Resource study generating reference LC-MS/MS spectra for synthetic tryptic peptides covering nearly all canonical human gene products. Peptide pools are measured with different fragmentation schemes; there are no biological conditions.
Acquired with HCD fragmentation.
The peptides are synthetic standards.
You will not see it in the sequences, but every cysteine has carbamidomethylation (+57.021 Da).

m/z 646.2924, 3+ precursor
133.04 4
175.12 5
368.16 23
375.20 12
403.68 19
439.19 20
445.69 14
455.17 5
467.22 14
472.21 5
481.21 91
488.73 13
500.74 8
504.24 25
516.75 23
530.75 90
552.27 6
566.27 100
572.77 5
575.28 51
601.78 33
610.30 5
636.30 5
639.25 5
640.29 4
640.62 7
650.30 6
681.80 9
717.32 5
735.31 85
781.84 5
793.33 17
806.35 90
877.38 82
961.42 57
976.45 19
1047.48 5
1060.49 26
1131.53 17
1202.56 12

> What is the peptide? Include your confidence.
MGEHPSPGPAVAACAEAER
Match confidence: 99%

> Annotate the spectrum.
175.12 is y1 +R, 375.20 is y3 +AE, 504.24 is y4 +E, 575.28 is y5 +A, 735.31 is y6 +C, 368.16 is y6²⁺, 806.35 is y7 +A, 403.68 is y7²⁺, 877.38 is y8 +A, 439.19 is y8²⁺, 976.45 is y9 +V, 488.73 is y9²⁺, 1047.48 is y10 +A, 572.77 is y11²⁺ +P, 455.17 is b4, 639.25 is b6 +PS, 793.33 is b8 +PG, 445.69 is b9²⁺ +P, 961.42 is b10 +A, 481.21 is b10²⁺, 1060.49 is b11 +V, 530.75 is b11²⁺, 1131.53 is b12 +A, 566.27 is b12²⁺, 1202.56 is b13 +A, 601.78 is b13²⁺, 681.80 is b14²⁺ +C, 717.32 is b15²⁺ +A, 781.84 is b16²⁺ +E, 472.21 is b10-H2O²⁺, 640.29 is precursor-H2O³⁺, 640.62 is precursor-NH3³⁺, 133.04 is imm(C(cam))

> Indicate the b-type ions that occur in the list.
b4, b6, b8, b9, b10, b11, b12, b13, b14, b15 and b16.

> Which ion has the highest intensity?
At m/z 566.27: b12²⁺, corresponding to the first 12 residues (MGEHPSPGPAVA), charge 2+.

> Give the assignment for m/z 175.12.
m/z 175.12 is assigned as y1, that is, the last residue (R), charge 1+.

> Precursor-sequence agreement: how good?
The calculated value is m/z 646.2929, and the resulting error is -0.7 ppm.